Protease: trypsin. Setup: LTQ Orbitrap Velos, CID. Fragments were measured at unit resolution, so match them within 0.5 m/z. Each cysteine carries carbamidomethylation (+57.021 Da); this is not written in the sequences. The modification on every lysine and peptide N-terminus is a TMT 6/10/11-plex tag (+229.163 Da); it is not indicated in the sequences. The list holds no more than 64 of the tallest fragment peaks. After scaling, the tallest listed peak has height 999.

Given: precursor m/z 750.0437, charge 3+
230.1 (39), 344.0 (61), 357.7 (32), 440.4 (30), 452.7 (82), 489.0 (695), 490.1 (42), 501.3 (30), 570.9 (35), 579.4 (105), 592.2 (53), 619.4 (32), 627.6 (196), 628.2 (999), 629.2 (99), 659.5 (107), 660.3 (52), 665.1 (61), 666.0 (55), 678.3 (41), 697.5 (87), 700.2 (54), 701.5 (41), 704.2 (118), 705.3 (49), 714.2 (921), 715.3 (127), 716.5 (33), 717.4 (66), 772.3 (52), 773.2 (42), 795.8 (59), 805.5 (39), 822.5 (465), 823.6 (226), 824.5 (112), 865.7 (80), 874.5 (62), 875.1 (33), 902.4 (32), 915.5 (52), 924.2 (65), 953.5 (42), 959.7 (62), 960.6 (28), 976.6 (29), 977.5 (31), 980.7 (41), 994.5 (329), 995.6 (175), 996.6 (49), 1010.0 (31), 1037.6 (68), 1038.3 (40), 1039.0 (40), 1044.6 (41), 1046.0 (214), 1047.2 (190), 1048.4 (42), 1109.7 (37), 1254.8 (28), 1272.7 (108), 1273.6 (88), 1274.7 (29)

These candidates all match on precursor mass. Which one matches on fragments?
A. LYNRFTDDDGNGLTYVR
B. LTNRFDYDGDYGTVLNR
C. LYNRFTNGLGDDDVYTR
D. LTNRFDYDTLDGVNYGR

B, that is, LTNRFDYDGDYGTVLNR. Looking at matched b and y ions, we get 9 for A, 18 for B, 2 for C and 13 for D.

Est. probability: 0.99
Annotated peaks: {"489.0": "b6^2+", "501.3": "y4", "628.2": "b8^2+", "659.5": "y6", "660.3": "y6 isotope", "697.5": "b4-NH3", "714.2": "b10^2+", "805.5": "y7-NH3", "822.5": "y7", "823.6": "y7 isotope", "874.5": "b13^2+", "924.2": "b14^2+", "953.5": "y16^2+", "976.6": "b6", "977.5": "y9-NH3", "980.7": "b15^2+", "994.5": "y9", "995.6": "y9 isotope", "1037.6": "b16^2+", "1109.7": "y10", "1254.8": "b8", "1272.7": "y11", "1273.6": "y11 isotope"}